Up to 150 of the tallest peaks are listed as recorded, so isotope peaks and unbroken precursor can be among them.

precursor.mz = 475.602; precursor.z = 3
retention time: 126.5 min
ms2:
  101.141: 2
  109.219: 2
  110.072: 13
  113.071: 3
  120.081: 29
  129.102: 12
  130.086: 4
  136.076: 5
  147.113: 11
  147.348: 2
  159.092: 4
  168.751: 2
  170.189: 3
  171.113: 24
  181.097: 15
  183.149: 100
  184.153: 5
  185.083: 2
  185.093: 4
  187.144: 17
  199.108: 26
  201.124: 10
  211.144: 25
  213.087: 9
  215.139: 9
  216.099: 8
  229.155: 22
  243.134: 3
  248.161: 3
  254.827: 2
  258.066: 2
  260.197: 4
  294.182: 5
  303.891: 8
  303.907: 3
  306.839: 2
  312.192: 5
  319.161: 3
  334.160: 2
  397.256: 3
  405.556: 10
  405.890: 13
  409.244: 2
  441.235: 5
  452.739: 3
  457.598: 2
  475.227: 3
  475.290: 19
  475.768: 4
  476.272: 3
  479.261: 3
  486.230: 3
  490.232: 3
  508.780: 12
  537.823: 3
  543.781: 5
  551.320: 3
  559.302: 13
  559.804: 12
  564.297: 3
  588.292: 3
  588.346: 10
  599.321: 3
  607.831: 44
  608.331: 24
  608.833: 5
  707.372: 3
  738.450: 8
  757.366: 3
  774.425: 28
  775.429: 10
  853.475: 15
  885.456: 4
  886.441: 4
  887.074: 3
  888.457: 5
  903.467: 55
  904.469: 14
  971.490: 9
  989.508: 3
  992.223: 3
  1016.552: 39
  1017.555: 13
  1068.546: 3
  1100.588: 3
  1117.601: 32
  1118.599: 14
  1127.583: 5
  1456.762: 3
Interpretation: PLPTIEWLRGDK (0.99)
Calculated mass: 1423.7823 Da
Protein: Titin (TTN, Q8WZ42)
Location: 24580-24591
Observed mass: 1423.784 Da
Interpreted peaks:
| m/z | ion |
|---|---|
| 147.113 | y1 |
| 319.161 | y3 |
| 588.346 | y5 |
| 774.425 | y6 |
| 903.467 | y7 |
| 1016.552 | y8 |
| 508.780 | y8(2+) |
| 1117.601 | y9 |
| 559.302 | y9(2+) |
| 607.831 | y10(2+) |
| 405.556 | y10(3+) |
| 211.144 | b2 |
| 409.244 | b4 |
| 129.102 | y1-H2O |
| 130.086 | y1-NH3 |
| 885.456 | y7-H2O |
| 886.441 | y7-NH3 |
| 599.321 | y10-NH3(2+) |
| 183.149 | a2 |
| 171.113 | internal PT-CO |
| 181.097 | internal PT-H2O |
| 187.144 | internal TI-CO |
| 199.108 | internal PT |
| 215.139 | internal TI |
| 243.134 | internal IE |
| 294.182 | internal LPT-H2O |
| 312.192 | internal LPT |
| 441.235 | internal PTIE |
| 159.092 | imm W |
| 184.153 | a2 isotope |
| 405.890 | y10(3+) isotope |
| 559.804 | y9(2+) isotope |
| 608.331 | y10(2+) isotope |
| 608.833 | y10(2+) 2nd isotope |
| 775.429 | y6 isotope |
| 904.469 | y7 isotope |
| 1017.555 | y8 isotope |
| 1118.599 | y9 isotope |

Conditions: Species: Homo sapiens. The sample: material: stimulated saliva; extract: LysC and trypsin digest; method: nano-LC C18 reversed phase, Q Exactive HF, top12 DDA HCD. The digesting enzyme was trypsin. Fragmentation used: HCD.